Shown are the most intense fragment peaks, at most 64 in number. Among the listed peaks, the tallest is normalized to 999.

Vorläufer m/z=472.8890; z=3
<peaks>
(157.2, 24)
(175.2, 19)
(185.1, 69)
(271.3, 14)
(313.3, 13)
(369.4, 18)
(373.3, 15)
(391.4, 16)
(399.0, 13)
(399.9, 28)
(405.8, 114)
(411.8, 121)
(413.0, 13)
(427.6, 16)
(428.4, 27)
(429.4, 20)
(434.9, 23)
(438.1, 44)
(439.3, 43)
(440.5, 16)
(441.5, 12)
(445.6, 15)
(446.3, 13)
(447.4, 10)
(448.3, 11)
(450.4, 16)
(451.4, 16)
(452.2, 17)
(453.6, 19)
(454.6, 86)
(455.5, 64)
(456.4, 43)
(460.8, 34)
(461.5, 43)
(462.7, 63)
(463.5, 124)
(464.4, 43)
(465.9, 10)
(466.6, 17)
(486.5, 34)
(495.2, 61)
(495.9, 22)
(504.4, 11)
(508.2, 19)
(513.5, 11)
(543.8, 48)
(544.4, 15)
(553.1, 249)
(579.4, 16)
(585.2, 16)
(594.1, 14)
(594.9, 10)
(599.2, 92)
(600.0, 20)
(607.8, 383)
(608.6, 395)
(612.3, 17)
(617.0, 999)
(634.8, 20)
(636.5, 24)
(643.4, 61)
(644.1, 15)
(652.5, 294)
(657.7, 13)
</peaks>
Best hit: LAQDDHTGASM(+15.99)VR (prob. 0.99)
Chemical formula: C56H93N19O22S
Monoisotopic mass: 1415.6463 Da
Error: -0.8 ppm
Matched intensity: 56%
Bond coverage: 5 of 12
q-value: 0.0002
Peaks accounted for: 185.1 is b2, 405.8 is y11-H2O+++, 411.8 is y11+++, 428.4 is b4, 495.2 is y9++, 553.1 is y10++, 607.8 is y11-H2O++, 617.0 is y11++, 636.5 is y6, 652.5 is y12++

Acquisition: The study covers Bathymodiolus thermophilus and Bathymodiolus azoricus. Sample conditions: material: gill tissue. The proteins underwent trypsin digestion. Fragment m/z values are accurate only to about 0.5.